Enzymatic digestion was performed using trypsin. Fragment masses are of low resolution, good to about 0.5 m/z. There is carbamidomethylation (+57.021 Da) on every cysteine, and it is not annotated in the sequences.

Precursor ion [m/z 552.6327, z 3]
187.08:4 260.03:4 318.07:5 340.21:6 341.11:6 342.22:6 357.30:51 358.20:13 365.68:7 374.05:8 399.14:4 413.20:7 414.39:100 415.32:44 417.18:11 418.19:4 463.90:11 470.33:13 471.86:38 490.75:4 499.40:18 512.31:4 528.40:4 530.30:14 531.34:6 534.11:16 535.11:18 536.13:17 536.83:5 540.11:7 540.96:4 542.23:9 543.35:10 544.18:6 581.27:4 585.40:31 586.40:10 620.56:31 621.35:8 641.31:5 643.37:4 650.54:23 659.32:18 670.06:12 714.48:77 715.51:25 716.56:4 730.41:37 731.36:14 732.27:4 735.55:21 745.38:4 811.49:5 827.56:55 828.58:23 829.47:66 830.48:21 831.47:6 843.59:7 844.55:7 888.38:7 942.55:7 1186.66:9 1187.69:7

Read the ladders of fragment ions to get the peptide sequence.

Precursor m/z = 552.6327, charge = 3+, neutral mass = 1654.876 Da.

y series, reading in from the C-terminus, initial value water plus a proton (19.018):
y? 357.30: +338.28 = an unassigned stretch
y? 470.33: +113.03 = L/I
y? 585.40: +115.07 = D
y? 714.48: +129.08 = E
y? 827.56: +113.08 = L/I
MH+ - last y ion: 828.32 = an unassigned stretch

Starting from a proton (1.007), the b series reads from the N-terminus:
b? 187.08: +186.07 = a mass that would fit W, or A + D, or E + G, or S + V
b? 318.07: +130.99 = M
b? 417.18: +99.11 = V
b? 530.30: +113.12 = L/I
b? 659.32: +129.02 = E
b? 730.41: +71.09 = A
b? 829.47: +99.06 = V
b? 942.55: +113.08 = L/I
b? 1186.66: +244.11 = a mass that would fit D + E, or F + P, or L/I + M, or M(+15.99) + P

These singly charged ions give only part of the sequence: <gap 186.07>MVLEAVLEDL<gap 338.28>. Leu and Ile weigh the same, so both are written L.

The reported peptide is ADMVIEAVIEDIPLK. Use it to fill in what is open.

The gap of 186.07 is AD, calculated 186.064.
The gap of 338.28 is PLK, calculated 338.232.
Peptide mass: 1654.885 Da (calculated).

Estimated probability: 0.99
Assigned peaks: 357.30 [y(3)], 470.33 [y(4)], 585.40 [y(5)], 714.48 [y(6)], 827.56 [y(7)], 414.39 [y(7)^2], 463.90 [y(8)^2], 499.40 [y(9)^2], 620.56 [y(11)^2], 670.06 [y(12)^2], 735.55 [y(13)^2], 187.08 [b(2)], 318.07 [b(3)], 417.18 [b(4)], 530.30 [b(5)], 659.32 [b(6)], 730.41 [b(7)], 365.68 [b(7)^2], 829.47 [b(8)], 942.55 [b(9)], 471.86 [b(9)^2], 1186.66 [b(11)], 650.54 [b(12)^2], 340.21 [y(3)-17], 399.14 [b(4)-18], 512.31 [b(5)-18], 811.49 [b(8)-18], 358.20 [y(3) isotope], 418.19 [b(4) isotope], 531.34 [b(5) isotope], 586.40 [y(5) isotope], 715.51 [y(6) isotope], 731.36 [b(7) isotope], 828.58 [y(7) isotope], 830.48 [b(8) isotope], 1187.69 [b(11) isotope]